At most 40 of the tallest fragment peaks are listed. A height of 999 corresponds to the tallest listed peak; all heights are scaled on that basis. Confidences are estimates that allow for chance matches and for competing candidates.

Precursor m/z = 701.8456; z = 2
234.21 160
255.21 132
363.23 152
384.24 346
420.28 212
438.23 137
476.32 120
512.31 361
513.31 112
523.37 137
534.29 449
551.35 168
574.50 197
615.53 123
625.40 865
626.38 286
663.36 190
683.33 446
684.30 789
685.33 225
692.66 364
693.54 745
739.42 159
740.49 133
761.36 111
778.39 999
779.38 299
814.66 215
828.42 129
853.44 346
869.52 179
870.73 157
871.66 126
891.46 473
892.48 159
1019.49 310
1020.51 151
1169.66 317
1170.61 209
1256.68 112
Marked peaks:
- y2 +SK, 234.21
- y3 +W, 420.28
- y4 +N, 534.29
- y5 +E, 663.36
- y6 +D, 778.39
- y7 +I, 891.46
- y8 +Q, 1019.49
- b2 +[Formyl]-IL, 255.21
- b3 +E, 384.24
- b4 +Q, 512.31
- b5 +I, 625.40
- b7 +DE, 869.52
- b9 +NW, 1169.66
- b10 +S, 1256.68
- y6-NH3, 761.36
- p-H2O++, 692.66
- b4 isotope, 513.31
- b5 isotope, 626.38
- y6 isotope, 779.38
- y7 isotope, 892.48
- y8 isotope, 1020.51
- b9 isotope, 1170.61
Top candidate: [Formyl]-ILEQIDENWSK
Confidence in the match: 90%
Modified residues: formylation on the N-terminus | Chemical formula: C62H95N15O22 | Theoretical neutral mass: 1401.6776 Da | Bond coverage: 9 of 10 | Source protein: SWI/SNF complex subunit SWI3 (SWI3, P32591) | Taxon: Saccharomyces cerevisiae | Observed mass: 1401.677 Da | Order taken from the database: I1-L2

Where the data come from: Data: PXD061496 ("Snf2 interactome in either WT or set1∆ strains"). Sample from Saccharomyces cerevisiae. Sample details: material: Snf2-GFP affinity purification; extract: GFP nanobody pull-down, in-gel trypsin digest. Proteolytic enzyme: trypsin. Instrument = Orbitrap Fusion. Fragment masses are of low resolution, good to about 0.5 m/z.